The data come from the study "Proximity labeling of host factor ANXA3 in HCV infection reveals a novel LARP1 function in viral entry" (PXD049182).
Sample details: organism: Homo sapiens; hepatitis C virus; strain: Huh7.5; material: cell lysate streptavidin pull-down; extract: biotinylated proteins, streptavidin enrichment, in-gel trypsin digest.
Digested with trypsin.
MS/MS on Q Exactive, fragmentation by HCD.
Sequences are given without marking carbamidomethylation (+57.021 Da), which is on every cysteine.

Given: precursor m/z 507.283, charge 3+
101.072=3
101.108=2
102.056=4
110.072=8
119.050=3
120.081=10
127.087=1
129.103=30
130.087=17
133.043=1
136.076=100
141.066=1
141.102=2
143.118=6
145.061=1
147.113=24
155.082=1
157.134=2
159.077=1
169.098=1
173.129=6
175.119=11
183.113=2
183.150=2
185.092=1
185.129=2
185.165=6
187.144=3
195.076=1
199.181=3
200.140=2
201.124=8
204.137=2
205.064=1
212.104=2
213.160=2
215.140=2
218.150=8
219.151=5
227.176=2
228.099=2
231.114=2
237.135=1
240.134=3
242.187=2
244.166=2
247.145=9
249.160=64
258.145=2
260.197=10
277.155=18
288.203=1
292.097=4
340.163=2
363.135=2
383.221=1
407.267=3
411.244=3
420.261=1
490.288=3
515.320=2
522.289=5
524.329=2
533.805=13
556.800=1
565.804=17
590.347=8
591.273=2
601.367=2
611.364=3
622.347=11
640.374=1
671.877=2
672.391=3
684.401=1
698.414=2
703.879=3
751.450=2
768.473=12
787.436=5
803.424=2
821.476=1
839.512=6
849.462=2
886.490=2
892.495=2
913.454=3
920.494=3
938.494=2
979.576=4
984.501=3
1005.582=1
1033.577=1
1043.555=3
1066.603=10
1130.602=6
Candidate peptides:
- IYISGM(ox)APRPSLAK | firm, 99%
PTMs: oxidation on M6 | Formula: C68H114N18O19S | Calculated monoisotopic mass: 1518.8228 Da | Cleavages seen: 9 of 13 | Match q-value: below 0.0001 | Order taken from the database: G5-M6, P8-R9, P10-L12
Explained peaks: imm(K) 101.11, y1-H2O 129.10, y1-NH3 130.09, imm(Y) 136.08, int. AP-CO 141.10, int. SG 145.06, y1 147.11, int. LA-CO 157.13, int. AP 169.10, int. PS 185.09, int. LA 185.13, y2-H2O 200.14, y2-NH3 201.12, int. GM(ox) 205.06, y2 218.15, int. ISG-H2O 240.13, a2 249.16, int. ISG 258.15, b2 277.16, int. SGM(ox) 292.10, int. SGM(ox)A 363.14, y8 2+ 420.26, y10-CH4SO 2+ 490.29, y5 515.32, y10 2+ 522.29, y11-CH4SO 2+ 533.81, y11-H2O 2+ 556.80, y11 2+ 565.80, y12-CH4SO 2+ 590.35, y12 2+ 622.35, y13-CH4SO 2+ 671.88, y13 2+ 703.88, y7-NH3 751.45, y7 768.47, y8 839.51, y10-CH4SO 979.58, y11-CH4SO 1066.60, y11 1130.60